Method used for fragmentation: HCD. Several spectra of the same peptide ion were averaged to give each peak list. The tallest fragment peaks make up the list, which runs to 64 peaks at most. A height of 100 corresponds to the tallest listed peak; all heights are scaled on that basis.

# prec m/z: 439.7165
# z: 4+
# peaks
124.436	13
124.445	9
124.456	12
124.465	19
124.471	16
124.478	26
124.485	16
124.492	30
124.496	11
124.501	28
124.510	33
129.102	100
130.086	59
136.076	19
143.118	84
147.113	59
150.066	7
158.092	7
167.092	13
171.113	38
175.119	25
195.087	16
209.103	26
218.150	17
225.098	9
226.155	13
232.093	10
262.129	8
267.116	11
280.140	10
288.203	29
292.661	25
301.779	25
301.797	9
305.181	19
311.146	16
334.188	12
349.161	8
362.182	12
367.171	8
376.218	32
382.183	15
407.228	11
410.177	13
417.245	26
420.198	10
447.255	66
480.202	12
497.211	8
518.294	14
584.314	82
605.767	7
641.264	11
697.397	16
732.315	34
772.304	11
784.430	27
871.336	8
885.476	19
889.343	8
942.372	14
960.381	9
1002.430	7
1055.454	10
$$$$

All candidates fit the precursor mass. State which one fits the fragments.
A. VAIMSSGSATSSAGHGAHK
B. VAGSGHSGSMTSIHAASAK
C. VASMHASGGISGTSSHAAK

Selected: B, VAGSGHSGSMTSIHAASAK. How many b and y ions does each candidate match? 2 for A, 11 for B and 4 for C.

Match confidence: very strong
Explained peaks: 129.10 y1-H2O, 130.09 y1-NH3, 143.12 a2, 147.11 y1, 171.11 b2, 218.15 y2, 232.09 int(SGS), 280.14 int(HAA), 292.66 y6^2+, 305.18 y3, 367.17 int(HAAS), 376.22 y4, 447.26 y5, 584.31 y6, 697.40 y7, 784.43 y8, 885.48 y9